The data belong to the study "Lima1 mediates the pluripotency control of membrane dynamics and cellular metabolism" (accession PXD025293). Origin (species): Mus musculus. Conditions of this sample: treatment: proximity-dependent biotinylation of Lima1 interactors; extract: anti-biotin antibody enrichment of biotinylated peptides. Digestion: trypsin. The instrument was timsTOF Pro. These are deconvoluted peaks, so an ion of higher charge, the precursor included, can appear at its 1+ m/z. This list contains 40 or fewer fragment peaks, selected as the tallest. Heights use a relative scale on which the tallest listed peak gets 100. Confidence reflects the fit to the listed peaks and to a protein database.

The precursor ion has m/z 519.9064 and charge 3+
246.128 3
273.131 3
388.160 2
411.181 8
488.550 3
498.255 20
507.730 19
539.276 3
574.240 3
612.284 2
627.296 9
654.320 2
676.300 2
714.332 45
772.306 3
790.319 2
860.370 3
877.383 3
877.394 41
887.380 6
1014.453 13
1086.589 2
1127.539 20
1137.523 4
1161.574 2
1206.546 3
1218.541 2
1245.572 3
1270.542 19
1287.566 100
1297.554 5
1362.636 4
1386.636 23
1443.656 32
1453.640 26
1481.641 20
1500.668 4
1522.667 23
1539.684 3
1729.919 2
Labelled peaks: 388.16 internal HYS, 411.18 internal C(cam)LH, 498.26 y3, 507.73 y7++, 574.24 internal C(cam)LHY, 627.30 y4, 714.33 y5, 860.37 y6-NH3, 877.39 y6, 1014.45 y7, 1127.54 y8, 1270.54 y9-NH3, 1287.57 y9, 1386.64 y10, 1443.66 y11
Suggested sequence: NGVC(cam)LHYSEWHR
Confidence: 0.99
Modifications: carbamidomethylation on C4; Formula: C68H96N22O19S; Explained intensity: 72%; Bonds covered: 9 of 11; Protein: Trafficking protein particle complex subunit 1 (Trappc1, Q5NCF2); Residues: 12-23; Protein's organism: Mus musculus; Residues the ladder does not order: W10-R12